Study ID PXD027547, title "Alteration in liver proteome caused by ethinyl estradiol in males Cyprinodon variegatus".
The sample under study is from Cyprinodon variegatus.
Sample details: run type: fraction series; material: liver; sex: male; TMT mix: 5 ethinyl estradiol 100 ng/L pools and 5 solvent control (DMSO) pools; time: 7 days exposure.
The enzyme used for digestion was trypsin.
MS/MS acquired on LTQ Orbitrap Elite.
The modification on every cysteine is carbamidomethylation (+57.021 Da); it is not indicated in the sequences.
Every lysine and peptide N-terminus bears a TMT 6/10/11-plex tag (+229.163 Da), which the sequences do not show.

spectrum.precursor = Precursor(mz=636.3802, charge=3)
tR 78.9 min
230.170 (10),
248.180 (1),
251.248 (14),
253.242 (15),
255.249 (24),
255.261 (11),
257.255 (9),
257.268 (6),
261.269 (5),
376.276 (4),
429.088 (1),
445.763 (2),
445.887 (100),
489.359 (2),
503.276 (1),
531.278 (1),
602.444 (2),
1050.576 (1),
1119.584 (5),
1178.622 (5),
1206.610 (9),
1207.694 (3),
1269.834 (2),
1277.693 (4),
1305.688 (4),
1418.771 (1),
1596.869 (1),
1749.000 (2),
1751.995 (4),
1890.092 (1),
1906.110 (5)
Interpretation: CKEENSVILK (90%)
Chemical formula: C75[13C]12H150N17[15N]3O24S
Theoretical neutral mass: 1906.1166 Da
Intensity explained: 18%
Bond coverage: 6 of 9
Protein match: Thimet oligopeptidase (A0A3Q2CY70)
Position in protein: 244-253
Precursor neutral mass: 1906.119 Da
Explained peaks:
| m/z | ion |
|---|---|
| 230.17 | tag ion |
| 376.28 | y1 |
| 489.36 | y2 |
| 503.28 | b4(2+) |
| 602.44 | y3 |
| 1119.58 | b5 |
| 1178.62 | a6 |
| 1206.61 | b6 |
| 1277.69 | a7 |
| 1305.69 | b7 |
| 1418.77 | b8 |